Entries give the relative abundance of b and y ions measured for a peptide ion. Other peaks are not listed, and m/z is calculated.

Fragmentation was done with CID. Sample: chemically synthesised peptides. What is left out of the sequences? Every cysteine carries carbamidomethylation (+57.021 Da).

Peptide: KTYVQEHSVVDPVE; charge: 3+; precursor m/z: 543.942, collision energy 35
197.110=0.4 (b3(2+))
230.150=0.2 (b2)
247.129=0.2 (y2)
344.182=0.7 (y3)
375.195=0.3 (b6(2+))
441.222=0.8 (y8(2+))
443.725=1.0 (b7(2+))
459.209=0.6 (y4)
487.241=2.4 (b8(2+))
492.282=0.5 (b4)
505.743=0.3 (y9(2+))
558.277=0.1 (y5)
569.772=0.3 (y10(2+))
586.309=1.3 (b10(2+))
619.307=0.3 (y11(2+))
620.340=0.4 (b5)
643.822=4.7 (b11(2+))
657.345=0.2 (y6)
692.349=11.9 (b12(2+))
700.838=0.5 (y12(2+))
741.883=100.0 (b13(2+))
744.377=0.8 (y7)
749.383=0.2 (b6)
751.362=1.9 (y13(2+))
881.436=0.1 (y8)
886.442=0.2 (b7)
973.474=0.4 (b8)
1010.479=0.1 (y9)
1072.542=0.1 (b9)
1138.537=0.1 (y10)
1171.611=0.1 (b10)
1237.606=0.1 (y11)
1286.638=0.1 (b11)

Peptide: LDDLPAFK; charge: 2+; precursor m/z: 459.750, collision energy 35
147.113=1.6 (y1)
229.118=36.8 (b2)
288.181=0.2 (y5(2+))
294.181=6.8 (y2)
344.145=20.2 (b3)
345.695=0.4 (y6(2+))
365.218=3.2 (y3)
403.208=0.4 (y7(2+))
554.282=0.8 (b5)
575.355=12.2 (y5)
625.319=0.7 (b6)
690.382=100.0 (y6)
772.388=2.4 (b7)
805.409=24.5 (y7)

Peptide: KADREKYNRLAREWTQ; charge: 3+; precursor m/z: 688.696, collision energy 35
200.139=0.7 (b2)
236.137=0.9 (b4(2+))
248.124=7.4 (y2)
315.166=7.5 (b3)
360.177=0.7 (y5(2+))
434.203=4.3 (y3)
446.238=3.7 (b7(2+))
452.238=1.8 (y7(2+))
471.267=11.8 (b4)
503.259=5.2 (b8(2+))
530.288=11.6 (y8(2+))
563.246=4.5 (y4)
581.310=43.1 (b9(2+))
587.310=14.6 (y9(2+))
600.310=42.8 (b5)
637.852=11.5 (b10(2+))
668.841=94.6 (y10(2+))
719.347=8.2 (y5)
728.405=12.0 (b6)
732.889=100.0 (y11(2+))
751.421=11.8 (b12(2+))
790.384=22.2 (y6)
797.410=43.1 (y12(2+))
815.942=5.7 (b13(2+))
875.461=22.8 (y13(2+))
891.468=13.0 (b7)
903.468=62.2 (y7)
959.506=43.8 (b15(2+))
968.493=10.6 (y15(2+))
1005.511=5.7 (b8)
1059.569=2.2 (y8)
1161.612=1.3 (b9)
1173.612=1.3 (y9)
1274.696=0.5 (b10)
1345.734=0.4 (b11)

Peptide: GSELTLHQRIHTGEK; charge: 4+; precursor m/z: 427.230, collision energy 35
145.061=3.7 (b2)
147.113=1.0 (y1)
167.092=0.1 (y3(2+))
191.099=0.1 (y5(3+))
217.616=1.1 (y4(2+))
228.794=0.2 (y6(3+))
274.103=1.7 (b3)
276.155=0.2 (y2)
280.828=0.1 (y7(3+))
286.145=0.6 (y5(2+))
323.514=0.6 (y8(3+))
333.177=0.6 (y3)
341.517=0.4 (b9(3+))
369.200=4.2 (y9(3+))
369.693=4.2 (b7(2+))
379.212=0.5 (b10(3+))
387.187=10.9 (b4)
406.895=5.5 (y10(3+))
440.577=14.2 (y11(3+))
478.272=51.7 (y12(3+))
484.767=3.8 (y8(2+))
488.235=1.0 (b5)
511.773=0.7 (b9(2+))
520.602=3.8 (b14(3+))
521.286=100.0 (y13(3+))
550.297=2.0 (y14(3+))
553.297=4.9 (y9(2+))
568.315=1.1 (b10(2+))
571.283=0.5 (y5)
601.319=0.4 (b6)
609.839=1.6 (y10(2+))
636.844=1.0 (b11(2+))
660.363=2.6 (y11(2+))
684.367=0.3 (y6)
687.368=0.2 (b12(2+))
715.879=0.1 (b13(2+))
738.378=0.1 (b7)
781.426=0.1 (y13(2+))
824.942=0.1 (y14(2+))

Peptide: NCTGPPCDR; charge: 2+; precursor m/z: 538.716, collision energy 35
175.119=6.4 (y1)
275.081=55.3 (b2)
322.645=8.8 (y5(2+))
376.129=23.4 (b3)
401.679=3.2 (y7(2+))
433.150=21.4 (b4)
450.177=5.1 (y3)
481.695=7.7 (y8(2+))
530.203=100.0 (b5)
547.229=22.9 (y4)
627.255=2.1 (b6)
644.282=85.7 (y5)
701.304=74.4 (y6)
802.351=95.0 (y7)
902.313=11.5 (b8)

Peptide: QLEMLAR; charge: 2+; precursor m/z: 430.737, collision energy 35
175.119=17.8 (y1)
242.150=6.8 (b2)
246.156=100.0 (y2)
310.165=6.4 (y5(2+))
359.240=63.2 (y3)
371.193=3.9 (b3)
490.281=34.9 (y4)
502.233=1.1 (b4)
615.317=1.1 (b5)
619.323=25.1 (y5)
686.354=1.1 (b6)
732.407=1.0 (y6)

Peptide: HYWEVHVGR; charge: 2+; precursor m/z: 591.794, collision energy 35
175.119=0.8 (y1)
232.140=2.5 (y2)
284.172=2.0 (y5(2+))
301.130=44.1 (b2)
308.629=0.1 (b4(2+))
331.209=4.4 (y3)
348.693=0.3 (y6(2+))
358.164=0.2 (b5(2+))
426.693=0.5 (b6(2+))
441.733=1.3 (y7(2+))
468.268=13.1 (y4)
476.227=0.6 (b7(2+))
487.209=5.9 (b3)
504.738=0.4 (b8(2+))
523.264=23.2 (y8(2+))
567.336=14.1 (y5)
616.251=5.9 (b4)
696.379=22.0 (y6)
715.320=5.8 (b5)
852.379=4.6 (b6)
882.458=100.0 (y7)
951.447=3.8 (b7)
1008.469=2.7 (b8)
1045.521=17.9 (y8)

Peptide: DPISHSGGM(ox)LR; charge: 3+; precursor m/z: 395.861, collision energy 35
144.605=1.7 (y2(2+))
175.119=1.1 (y1)
213.087=18.8 (b2)
218.123=2.9 (y3(2+))
275.635=5.1 (b5(2+))
288.203=6.2 (y2)
318.660=14.5 (y6(2+))
319.151=14.5 (b6(2+))
326.171=10.9 (b3)
347.661=3.3 (b7(2+))
376.172=1.9 (b8(2+))
387.190=30.5 (y7(2+))
413.203=3.0 (b4)
430.706=94.3 (y8(2+))
435.238=3.6 (y3)
449.690=0.5 (b9(2+))
487.248=100.0 (y9(2+))
492.260=11.8 (y4)
506.232=0.3 (b10(2+))
549.281=6.3 (y5)
550.262=4.7 (b5)
636.313=6.3 (y6)
637.294=2.0 (b6)
694.315=0.3 (b7)
751.337=0.3 (b8)
773.372=0.6 (y7)

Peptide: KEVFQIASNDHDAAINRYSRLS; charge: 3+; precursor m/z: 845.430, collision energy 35
258.145=4.3 (b2)
313.169=3.5 (y5(2+))
357.213=12.8 (b3)
373.216=1.8 (b6(2+))
375.235=2.3 (y3)
391.219=1.4 (y6(2+))
448.241=4.0 (y7(2+))
452.250=2.4 (b8(2+))
462.267=1.9 (y4)
504.282=4.9 (b4)
509.272=2.2 (b9(2+))
540.301=5.6 (y9(2+))
575.820=58.0 (y10(2+))
625.330=6.4 (y5)
632.340=6.0 (b5)
633.333=10.2 (y11(2+))
635.315=13.1 (b11(2+))
692.828=9.7 (b12(2+))
701.863=100.0 (y12(2+))
728.347=14.5 (b13(2+))
745.424=25.1 (b6)
759.376=9.9 (y13(2+))
781.432=18.5 (y6)
816.398=30.1 (y14(2+))
816.461=30.1 (b7)
820.407=3.4 (b15(2+))
859.914=22.9 (y15(2+))
877.429=1.2 (b16(2+))
895.432=71.2 (y16(2+))
895.474=71.2 (y7)
903.493=3.3 (b8)
951.974=52.4 (y17(2+))
955.479=2.6 (b17(2+))
1008.559=10.3 (y8)
1016.004=32.3 (y18(2+))
1017.536=8.0 (b9)
1037.011=2.8 (b18(2+))
1079.596=3.2 (y9)
1080.527=14.4 (b19(2+))
1089.538=70.8 (y19(2+))
1132.563=17.9 (b10)
1139.072=12.4 (y20(2+))
1150.633=8.1 (y10)
1158.578=5.1 (b20(2+))
1203.594=31.9 (y21(2+))
1269.622=1.8 (b11)
1384.649=7.2 (b12)
1402.719=5.0 (y12)
1455.686=0.3 (b13)
1517.745=0.3 (y13)
1639.807=0.5 (b15)

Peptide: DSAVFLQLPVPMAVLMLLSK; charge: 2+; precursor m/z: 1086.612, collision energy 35
347.229=0.4 (y3)
373.172=0.7 (b4)
460.313=0.6 (y4)
520.240=1.7 (b5)
551.822=0.2 (y10(2+))
591.353=0.6 (y5)
601.356=0.5 (y11(2+))
633.324=5.2 (b6)
649.882=0.1 (y12(2+))
704.438=1.2 (y6)
706.424=0.2 (y13(2+))
761.383=5.8 (b7)
770.454=0.4 (y14(2+))
803.506=0.6 (y7)
826.996=0.2 (y15(2+))
874.467=37.1 (b8)
874.543=37.1 (y8)
950.064=0.3 (y17(2+))
971.520=0.6 (b9)
985.583=0.2 (y18(2+))
1005.583=0.2 (y9)
1029.099=0.1 (y19(2+))
1070.588=2.3 (b10)
1102.636=8.8 (y10)
1167.641=0.1 (b11)
1201.705=0.9 (y11)
1298.681=100.0 (b12)
1298.757=100.0 (y12)
1369.718=0.2 (b13)
1411.842=19.0 (y13)
1468.787=0.6 (b14)
1539.900=8.7 (y14)
1581.871=0.4 (b15)
1652.984=2.8 (y15)
1712.911=0.5 (b16)
1800.053=1.2 (y16)
1825.995=0.7 (b17)
1939.079=0.6 (b18)

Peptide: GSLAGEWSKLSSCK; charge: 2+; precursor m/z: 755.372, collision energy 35
258.145=11.6 (b3)
307.143=13.1 (y2)
329.182=6.7 (b4)
386.203=2.1 (b5)
394.175=25.2 (y3)
405.213=1.5 (y7(2+))
481.208=49.7 (y4)
498.253=11.2 (y8(2+))
515.246=6.3 (b6)
515.272=6.3 (b10(2+))
558.788=2.7 (b11(2+))
591.285=46.1 (y10(2+))
594.292=40.8 (y5)
602.304=5.5 (b12(2+))
626.803=89.7 (y11(2+))
682.319=6.0 (b13(2+))
683.345=67.6 (y12(2+))
701.325=20.6 (b7)
722.387=35.1 (y6)
726.861=8.7 (y13(2+))
788.357=9.3 (b8)
809.419=70.1 (y7)
916.452=9.8 (b9)
995.498=100.0 (y8)
1029.536=45.6 (b10)
1116.568=24.0 (b11)
1124.541=20.3 (y9)
1181.562=79.5 (y10)
1203.600=11.9 (b12)
1252.599=24.8 (y11)
1363.631=9.7 (b13)
1365.683=9.5 (y12)